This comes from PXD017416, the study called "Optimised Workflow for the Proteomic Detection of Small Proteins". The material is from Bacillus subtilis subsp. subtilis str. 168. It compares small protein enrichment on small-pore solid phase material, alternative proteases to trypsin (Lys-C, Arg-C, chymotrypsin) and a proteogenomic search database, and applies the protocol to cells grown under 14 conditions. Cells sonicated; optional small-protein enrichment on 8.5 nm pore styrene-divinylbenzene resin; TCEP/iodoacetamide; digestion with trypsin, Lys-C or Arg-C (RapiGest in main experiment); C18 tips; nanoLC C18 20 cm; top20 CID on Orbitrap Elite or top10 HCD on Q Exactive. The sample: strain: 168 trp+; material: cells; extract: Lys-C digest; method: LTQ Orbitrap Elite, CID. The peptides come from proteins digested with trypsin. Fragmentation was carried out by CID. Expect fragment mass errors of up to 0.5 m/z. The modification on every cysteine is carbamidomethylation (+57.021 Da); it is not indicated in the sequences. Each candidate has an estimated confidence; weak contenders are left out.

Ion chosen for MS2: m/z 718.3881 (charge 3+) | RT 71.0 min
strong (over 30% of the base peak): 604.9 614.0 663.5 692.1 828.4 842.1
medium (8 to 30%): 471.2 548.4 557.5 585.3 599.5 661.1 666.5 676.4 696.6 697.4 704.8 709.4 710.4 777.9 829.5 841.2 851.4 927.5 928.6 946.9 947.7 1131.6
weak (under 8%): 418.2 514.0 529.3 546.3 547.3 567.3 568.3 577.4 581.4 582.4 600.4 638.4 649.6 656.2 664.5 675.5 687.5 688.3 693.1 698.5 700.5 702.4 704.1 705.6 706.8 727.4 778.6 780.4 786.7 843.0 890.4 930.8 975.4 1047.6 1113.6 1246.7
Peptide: (+43.01)-LHARSTGPYSLVTQQPLGGK, 75%
Ion assignments:
mz,ion
471.2,y5
548.4,b10-H2O²⁺
557.5,b10²⁺
581.4,y6-H2O
599.5,y6
600.4,y6 13C
604.9,b11-H2O²⁺
614.0,b11²⁺
663.5,b12²⁺
666.5,y19³⁺
704.8,b13-H2O²⁺
709.4,b6
710.4,b6 13C
727.4,y7
777.9,b14²⁺
828.4,y8
829.5,y8 13C
842.1,b15²⁺
890.4,b16²⁺
927.5,y9
928.6,y9 13C
946.9,b17²⁺
1113.6,b10